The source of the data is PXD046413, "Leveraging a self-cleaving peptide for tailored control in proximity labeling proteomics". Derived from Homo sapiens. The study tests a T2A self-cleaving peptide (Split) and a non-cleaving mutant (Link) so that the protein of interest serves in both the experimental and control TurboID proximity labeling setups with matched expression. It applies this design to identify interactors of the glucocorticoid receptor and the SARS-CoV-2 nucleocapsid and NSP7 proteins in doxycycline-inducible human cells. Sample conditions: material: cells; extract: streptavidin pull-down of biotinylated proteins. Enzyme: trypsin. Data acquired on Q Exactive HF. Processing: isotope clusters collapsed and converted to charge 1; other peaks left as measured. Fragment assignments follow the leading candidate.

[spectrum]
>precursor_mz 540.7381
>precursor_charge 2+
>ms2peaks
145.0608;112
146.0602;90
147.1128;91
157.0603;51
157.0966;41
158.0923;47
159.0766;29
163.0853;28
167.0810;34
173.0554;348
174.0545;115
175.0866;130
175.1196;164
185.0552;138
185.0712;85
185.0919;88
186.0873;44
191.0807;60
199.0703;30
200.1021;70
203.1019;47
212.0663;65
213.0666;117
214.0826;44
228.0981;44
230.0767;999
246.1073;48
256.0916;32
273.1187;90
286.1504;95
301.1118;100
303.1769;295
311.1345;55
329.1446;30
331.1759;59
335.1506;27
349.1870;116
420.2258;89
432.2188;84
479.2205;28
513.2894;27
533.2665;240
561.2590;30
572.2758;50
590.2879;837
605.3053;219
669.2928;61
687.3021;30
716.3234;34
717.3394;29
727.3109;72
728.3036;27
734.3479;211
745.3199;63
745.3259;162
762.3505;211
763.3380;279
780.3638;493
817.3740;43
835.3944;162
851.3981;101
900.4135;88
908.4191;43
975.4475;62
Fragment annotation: 145.0608 is a2+, 158.0923 is y1-NH3+, 159.0766 is GT internal, 173.0554 is b2+, 175.1196 is y1+, 186.0873 is GGA internal, 212.0663 is b3-H2O+, 230.0767 is b3+, 273.1187 is a4+, 286.1504 is y2-NH3+, 301.1118 is b4+, 303.1769 is y2+, 432.2188 is y3+, 533.2665 is y4+, 572.2758 is y5-H2O+, 590.2879 is y5+, 762.3505 is y6-H2O+, 763.3380 is y6-NH3+, 780.3638 is y6+, 851.3981 is y7+, 908.4191 is y8+
Rank 1: DGGAW[+3.9949]GTEQR 90%
Share of listed intensity explained: 60%; Bond coverage: 8 of 9; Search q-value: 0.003; Neutral mass: 1079.462 Da; Residues the ladder does not order: D1-G2